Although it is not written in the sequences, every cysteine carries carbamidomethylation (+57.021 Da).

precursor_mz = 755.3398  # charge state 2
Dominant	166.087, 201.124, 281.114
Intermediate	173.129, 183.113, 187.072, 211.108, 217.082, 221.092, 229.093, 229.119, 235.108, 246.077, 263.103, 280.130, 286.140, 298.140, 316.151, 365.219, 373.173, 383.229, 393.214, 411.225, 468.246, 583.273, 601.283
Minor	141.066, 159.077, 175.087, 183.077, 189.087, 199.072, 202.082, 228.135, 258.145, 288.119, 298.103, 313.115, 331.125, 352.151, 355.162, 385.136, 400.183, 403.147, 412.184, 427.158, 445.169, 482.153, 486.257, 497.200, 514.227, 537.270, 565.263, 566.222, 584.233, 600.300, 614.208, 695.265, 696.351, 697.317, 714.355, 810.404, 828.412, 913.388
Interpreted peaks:
166.087 → y1 +F
281.114 → y2 +D
352.151 → y3 +A
229.119 → b2 +EV
316.151 → b3 +S
486.257 → b5 +LG
601.283 → b6 +D
828.412 → b8 +LN
263.103 → y2-H2O
211.108 → b2-H2O
298.140 → b3-H2O
411.225 → b4-H2O
468.246 → b5-H2O
583.273 → b6-H2O
696.351 → b7-H2O
810.404 → b8-H2O
201.124 → a2
159.077 → int. AD-CO
187.072 → int. AD
189.087 → int. SE-CO
199.072 → int. SE-H2O
202.082 → int. NS
217.082 → int. SE
228.135 → int. LN
229.093 → int. NN
258.145 → int. SLG
286.140 → int. LGD
288.119 → int. SEA
313.115 → int. NSE-H2O
331.125 → int. NSE
373.173 → int. SLGD
400.183 → int. GDLN
403.147 → int. SEAD
445.169 → int. NNSE
What it could be:
  EVSLGDLNNSEADF (confidence 99%)
Modified residues: none; Mass error: +1.3 ppm; Protein: Small ribosomal subunit protein eS1 (rps-3A, P48154); Position in protein: 66-79; Species: Caenorhabditis elegans; Order taken from the database: E1-V2, L4-G5, L7-N8, N9-E11

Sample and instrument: This one is from Caenorhabditis elegans. Conditions of this sample: strain: syp-4::ha(ie29); gfp::cosa-1(meIs8); genotype: HA-tagged SYP-4, GFP-tagged COSA-1; material: meiotic nuclei from germline; time: young adult (48 hours after L1); medium: peptone-enriched nematode growth medium with E. coli OP50; treatment: bait: anti-HA antibody (SYP-4::HA); extract: anti-HA immunoprecipitation, in-gel digestion. The proteins underwent chymotrypsin digestion.